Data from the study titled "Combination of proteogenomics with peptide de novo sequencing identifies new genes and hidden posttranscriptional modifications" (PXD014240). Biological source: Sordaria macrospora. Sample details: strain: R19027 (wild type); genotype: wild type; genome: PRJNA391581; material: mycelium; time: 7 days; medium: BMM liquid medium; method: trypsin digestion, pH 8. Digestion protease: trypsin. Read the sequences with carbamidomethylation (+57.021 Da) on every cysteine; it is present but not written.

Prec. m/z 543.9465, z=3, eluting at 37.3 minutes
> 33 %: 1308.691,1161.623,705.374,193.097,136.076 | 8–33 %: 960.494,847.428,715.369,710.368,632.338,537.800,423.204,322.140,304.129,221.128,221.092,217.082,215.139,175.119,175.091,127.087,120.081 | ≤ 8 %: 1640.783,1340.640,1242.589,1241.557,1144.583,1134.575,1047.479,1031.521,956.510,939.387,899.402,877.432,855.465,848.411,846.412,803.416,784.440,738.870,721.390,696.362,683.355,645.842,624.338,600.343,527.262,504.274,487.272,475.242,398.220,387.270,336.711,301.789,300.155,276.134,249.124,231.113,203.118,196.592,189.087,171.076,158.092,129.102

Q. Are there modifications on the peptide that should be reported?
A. No.

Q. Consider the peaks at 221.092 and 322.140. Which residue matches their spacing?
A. The gap comes to 101.048. The residue that fits is threonine (T), residue mass 101.048.

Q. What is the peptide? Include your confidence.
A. GYTFSTTAEREIVR
How sure: very strong, 99%

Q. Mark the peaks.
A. 120.081 is immonium F | 136.076 is immonium Y | 158.092 is y1-NH3 | 171.076 is internal ST-H2O | 175.119 is y1 | 189.087 is internal ST | 193.097 is a2 | 221.092 is b2 | 221.128 is internal TF-CO | 231.113 is internal TF-H2O | 249.124 is internal TF | 304.129 is b3-H2O | 322.140 is b3 | 336.711 is y5(2+) | 387.270 is y3 | 487.272 is y8(2+) | 537.800 is y9(2+) | 645.842 is y11-H2O(2+) | 696.362 is y12-H2O(2+) | 705.374 is y12(2+) | 855.465 is y7-NH3 | 956.510 is y8-NH3 | 1161.623 is y10 | 1308.691 is y11

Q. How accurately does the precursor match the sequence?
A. With a calculated m/z of 543.9459, the error comes to +1.1 ppm.

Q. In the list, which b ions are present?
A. b2 and b3.

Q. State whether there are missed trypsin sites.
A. 1 in total, after R10.

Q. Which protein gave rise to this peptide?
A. Actin (SMACR_04416, A0A8S8ZT67), residues 197 to 210 (not unique: other genes encoding it, 1).